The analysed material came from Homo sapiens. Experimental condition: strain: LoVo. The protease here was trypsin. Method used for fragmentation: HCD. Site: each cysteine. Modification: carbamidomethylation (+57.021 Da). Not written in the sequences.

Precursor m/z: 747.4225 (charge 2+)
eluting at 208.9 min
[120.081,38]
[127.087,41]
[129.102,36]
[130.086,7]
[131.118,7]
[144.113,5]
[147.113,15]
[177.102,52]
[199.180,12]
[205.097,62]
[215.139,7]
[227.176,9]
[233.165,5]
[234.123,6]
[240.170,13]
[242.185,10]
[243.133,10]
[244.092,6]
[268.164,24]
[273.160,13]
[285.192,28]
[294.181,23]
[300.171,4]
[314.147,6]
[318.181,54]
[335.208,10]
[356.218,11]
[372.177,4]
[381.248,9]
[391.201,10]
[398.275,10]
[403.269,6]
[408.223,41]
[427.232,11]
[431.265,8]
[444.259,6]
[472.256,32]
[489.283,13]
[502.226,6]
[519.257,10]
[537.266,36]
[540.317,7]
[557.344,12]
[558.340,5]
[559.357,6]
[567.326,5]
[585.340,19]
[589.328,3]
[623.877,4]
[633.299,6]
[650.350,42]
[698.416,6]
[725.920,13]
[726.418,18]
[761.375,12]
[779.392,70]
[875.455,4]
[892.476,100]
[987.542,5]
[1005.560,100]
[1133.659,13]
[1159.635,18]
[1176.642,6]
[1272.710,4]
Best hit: [Carbamyl]-GFLKLIEIENFK (favoured, 65%); GFLK[Carbamyl]LIEIENFK (outside chance, 35%)
Too few site-determining ions to place the modification firmly.
Taxon: Homo sapiens
Peak labels under the best match:
ion	m/z
y(1)	147.113
y(2)	294.181
y(3)	408.223
y(4)	537.266
y(5)	650.350
y(6)	779.392
y(7)	892.476
y(8)	1005.560
y(9)	1133.659
y(9)++	567.326
y(10)++	623.877
b(4)	489.283
y(1)-H2O	129.102
y(1)-NH3	130.086
y(3)-NH3	391.201
y(4)-H2O	519.257
y(6)-H2O	761.375
y(7)-NH3	875.455
y(8)-H2O	987.542
b(4)-NH3	472.256
b(5)-NH3	585.340
b(6)-NH3	698.416
int. LI-CO	199.180
int. IE-CO	215.139
int. LI	227.176
int. LK	242.185
int. IE	243.133
int. EN	244.092
int. LIE	356.218
int. EIE	372.177
F immonium	120.081